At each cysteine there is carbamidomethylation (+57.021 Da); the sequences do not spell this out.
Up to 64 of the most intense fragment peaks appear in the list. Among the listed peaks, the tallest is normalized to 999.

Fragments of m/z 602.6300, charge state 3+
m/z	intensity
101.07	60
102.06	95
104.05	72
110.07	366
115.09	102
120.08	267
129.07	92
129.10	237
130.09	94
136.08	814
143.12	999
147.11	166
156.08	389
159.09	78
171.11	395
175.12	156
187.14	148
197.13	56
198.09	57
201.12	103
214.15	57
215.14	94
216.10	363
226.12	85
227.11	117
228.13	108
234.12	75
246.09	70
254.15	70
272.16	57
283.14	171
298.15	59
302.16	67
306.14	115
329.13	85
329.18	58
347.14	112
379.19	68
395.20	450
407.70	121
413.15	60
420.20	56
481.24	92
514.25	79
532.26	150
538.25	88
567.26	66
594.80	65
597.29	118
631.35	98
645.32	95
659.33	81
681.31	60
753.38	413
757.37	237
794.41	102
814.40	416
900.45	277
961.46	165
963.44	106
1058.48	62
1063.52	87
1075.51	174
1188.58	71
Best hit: AVTNMTLNFGPQHPAAH
Posterior probability: 0.99
Monoisotopic mass: 1804.8679 Da; Error: +0.2 ppm; Bonds covered: 13 of 16; Protein's organism: Mus musculus; Neutral mass: 1804.868 Da; Peptide ends: one end was not made by the enzyme; Order not shown by the fragments: A1-V2, N4-M5, P11-Q12
Annotated peaks:
imm. Q: 101.07
imm. M: 104.05
imm. H: 110.07
imm. F: 120.08
a2+: 143.12
y1+: 156.08
b2+: 171.11
internal-TL-CO: 187.14
internal-TL-H2O: 197.13
internal-TN-H2O: 198.09
internal-VT: 201.12
internal-TL: 215.14
internal-TN: 216.10
internal-PQ: 226.12
y2+: 227.11
internal-LN: 228.13
internal-NM: 246.09
b3-H2O+: 254.15
b3+: 272.16
y3+: 298.15
internal-TNM-H2O: 329.13
internal-TLN: 329.18
internal-TNM: 347.14
y7++: 379.19
y4+: 395.20
y8++: 407.70
internal-GPQH: 420.20
y9++: 481.24
y5+: 532.26
y10++: 538.25
y11++: 594.80
y12++: 645.32
y7+: 757.37
y8+: 814.40
y9+: 961.46
y10-NH3+: 1058.48
y10+: 1075.51
y11+: 1188.58

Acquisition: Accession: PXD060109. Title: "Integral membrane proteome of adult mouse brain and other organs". The origin of the sample is Mus musculus. The sample: genotype: wild type; material: heart; extract: integral membrane fraction (carbonate-extracted); time: adult. The sample was digested using trypsin.